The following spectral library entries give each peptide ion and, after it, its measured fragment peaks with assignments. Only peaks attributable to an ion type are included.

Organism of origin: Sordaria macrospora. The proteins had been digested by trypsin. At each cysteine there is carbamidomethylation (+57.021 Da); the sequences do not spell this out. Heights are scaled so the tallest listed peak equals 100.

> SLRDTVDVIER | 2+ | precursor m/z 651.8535
102.0550, 5 <Imm-E>
112.0866, 5 <Imm-R-17>
173.1282, 29 <a2>
175.1187, 59 <y1>
201.1234, 13 <b2>
215.1394, 2 <IE-28 internal>
243.1336, 2 <IE internal>
287.1343, 9 <y2-17>
304.1616, 3 <y2>
340.1971, 2 <b3-17>
357.2249, 9 <b3>
394.2012, 3 <b7^2>
400.2187, 3 <y3-17>
417.2448, 3 <y3>
431.1764, 2 <DTVD internal>
472.2520, 10 <b4>
516.3143, 79 <y4>
543.2836, 6 <y9-17^2>
551.7947, 6 <y9^2>
608.3315, 2 <y10^2>
631.3367, 11 <y5>
642.8502, 15 <parent-18^2>
643.3418, 9 <parent-17^2>
672.3685, 4 <b6>
730.4047, 6 <y6>
787.3937, 100 <b7>
831.4619, 20 <y7>
886.4614, 34 <b8>
928.4642, 6 <y8-18>
946.4828, 32 <y8>
999.5505, 18 <b9>
1085.5637, 20 <y9-17>
1100.5913, 11 <a10>
1128.5840, 42 <b10>
Assignment confidence: high

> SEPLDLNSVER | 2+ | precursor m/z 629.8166
102.0550, 1 <Imm-E>
169.0968, 2 <SV-18 internal>
175.1185, 12 <y1>
183.1486, 44 <PL-28 internal>
187.1077, 5 <SV internal>
189.0866, 24 <a2>
211.1430, 17 <PL internal>
217.0814, 16 <b2>
229.1184, 3 <LD internal>
304.1598, 5 <y2>
314.1342, 2 <b3>
326.1701, 26 <PLD internal>
403.2301, 3 <y3>
439.2548, 5 <PLDL internal>
490.2619, 12 <y4>
521.7782, 65 <y9^2>
553.2941, 1 <PLDLN internal>
587.2794, 1 <y5-17>
604.3030, 26 <y5>
717.3884, 34 <y6>
814.4039, 1 <y7-18>
832.4136, 100 <y7>
945.4969, 41 <y8>
1024.5448, 6 <y9-18>
1042.5480, 52 <y9>
Assignment confidence: high

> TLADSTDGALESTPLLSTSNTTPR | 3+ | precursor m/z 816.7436
175.1189, 4 <y1>
183.1491, 17 <PL-28 internal>
187.1439, 35 <a2>
211.1435, 16 <PL internal>
215.1386, 19 <b2>
243.1332, 5 <LE internal>
255.1443, 3 <y2-17>
272.1712, 16 <y2>
286.1751, 3 <b3>
324.2272, 6 <PLL internal>
373.2187, 7 <y3>
401.2044, 4 <b4>
411.2598, 2 <PLLS internal>
474.2655, 5 <y4>
588.3117, 9 <y5>
593.8242, 4 <y11^2>
658.3115, 2 <y6-17>
675.3411, 23 <y6>
704.3138, 2 <b7>
743.3156, 4 <b8-18>
761.3312, 3 <b8>
776.3879, 29 <y7>
814.3554, 15 <b9-18>
832.3660, 19 <b9>
845.4033, 6 <y8-18>
863.4199, 86 <y8>
927.4437, 8 <b10-18>
945.4478, 12 <b10>
958.5006, 1 <y9-18>
976.5039, 48 <y9>
1074.4851, 9 <b11>
1089.5848, 14 <y10>
1168.6172, 7 <y11-18>
1186.6448, 100 <y11>
1244.5586, 9 <b13-18>
1262.5706, 2 <b13>
1287.6931, 2 <y12>
Assignment confidence: high

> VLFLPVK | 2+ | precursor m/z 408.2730
70.0653, 7 <Imm-P>
72.0812, 85 <Imm-V>
86.0967, 62 <Imm-L/I>
120.0810, 7 <Imm-F>
129.1018, 5 <y1-18>
130.0859, 3 <y1-17>
147.1125, 22 <y1>
169.1331, 12 <PV-28 internal>
185.1646, 88 <a2>
197.1282, 12 <PV internal>
211.1440, 2 <LP internal>
213.1596, 22 <b2>
233.1648, 12 <LF-28 internal>
246.1804, 5 <y2>
261.1594, 11 <LF internal>
325.2227, 4 <y3-18>
343.2336, 100 <y3>
358.2109, 5 <FLP internal>
456.3172, 15 <y4>
603.3857, 37 <y5>
716.4688, 8 <y6>
Assignment confidence: high